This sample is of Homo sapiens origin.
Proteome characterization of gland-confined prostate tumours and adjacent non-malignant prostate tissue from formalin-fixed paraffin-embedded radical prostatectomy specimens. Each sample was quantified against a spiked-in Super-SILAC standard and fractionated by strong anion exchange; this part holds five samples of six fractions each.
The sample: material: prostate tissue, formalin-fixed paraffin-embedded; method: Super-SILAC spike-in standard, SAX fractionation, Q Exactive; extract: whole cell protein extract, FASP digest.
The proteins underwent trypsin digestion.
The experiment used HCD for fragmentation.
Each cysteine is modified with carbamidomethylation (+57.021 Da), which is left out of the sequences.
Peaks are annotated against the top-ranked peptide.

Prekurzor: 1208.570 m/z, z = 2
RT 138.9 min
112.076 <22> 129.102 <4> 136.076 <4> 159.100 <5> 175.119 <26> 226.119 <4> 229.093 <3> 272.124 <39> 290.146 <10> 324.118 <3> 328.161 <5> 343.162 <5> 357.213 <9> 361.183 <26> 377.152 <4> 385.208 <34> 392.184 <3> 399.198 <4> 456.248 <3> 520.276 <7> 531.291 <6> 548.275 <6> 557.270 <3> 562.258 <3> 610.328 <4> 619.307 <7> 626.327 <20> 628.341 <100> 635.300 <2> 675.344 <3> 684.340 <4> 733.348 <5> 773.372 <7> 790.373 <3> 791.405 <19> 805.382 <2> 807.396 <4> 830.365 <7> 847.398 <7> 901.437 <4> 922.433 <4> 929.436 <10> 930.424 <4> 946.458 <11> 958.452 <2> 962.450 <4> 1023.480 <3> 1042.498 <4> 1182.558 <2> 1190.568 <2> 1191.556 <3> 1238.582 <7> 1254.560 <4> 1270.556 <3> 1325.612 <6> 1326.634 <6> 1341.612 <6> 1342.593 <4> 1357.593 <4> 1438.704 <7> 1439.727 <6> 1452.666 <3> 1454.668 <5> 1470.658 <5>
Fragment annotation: y1 +R 175.119, y2 +D 290.146, y3 +A 361.183, y5 +GI 531.291, y6 +P 628.341, y7 +Y 791.405, y12 1238.582, y13 +S 1325.612, y6-H2O 610.328, internal-NNV 328.161, internal-DLY 392.184, internal-ANNV 399.198, Imm-Y 136.076
Assignment: (ac)-KDLYANNVMSGGTTMYPGIADR
Certainty: probable, 85%
Modified residues: acetylation on the N-terminus
Theoretical neutral mass: 2415.1199 Da
Intensity explained: 40%
Bonds covered: 8 of 21